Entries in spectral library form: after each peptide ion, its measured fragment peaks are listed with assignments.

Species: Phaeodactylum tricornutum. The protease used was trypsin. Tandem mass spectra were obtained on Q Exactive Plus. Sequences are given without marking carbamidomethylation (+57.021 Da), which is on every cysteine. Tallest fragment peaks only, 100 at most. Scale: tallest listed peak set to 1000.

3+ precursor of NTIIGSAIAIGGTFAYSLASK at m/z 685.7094
143.118,38
157.133,34
173.128,60
175.118,34
183.473,32
188.103,56 [a2+]
198.087,164 [b2-H2O+]
199.070,38 [b2-NH3+]
199.180,48
200.138,43
201.087,35
201.122,45 [y4-NH3++]
212.428,36
216.097,173 [b2+]
226.682,33
228.132,36 [IGG internal]
234.144,54 [y2+]
287.139,33
311.136,39
311.171,155 [b3-H2O+]
329.182,154 [b3+]
354.214,1000
418.266,41 [y4+]
505.302,55 [y5+]
639.346,145 [b7-H2O+]
668.362,72 [y6+]
739.399,142 [y7+]
752.419,44
823.456,49 [b9-H2O+]
841.475,44 [b9+]
886.462,64 [y8+]
1044.544,40 [y10+]
1083.559,47 [y11-H2O+]
1101.560,86 [y11+]
1131.835,42
Probability: 99%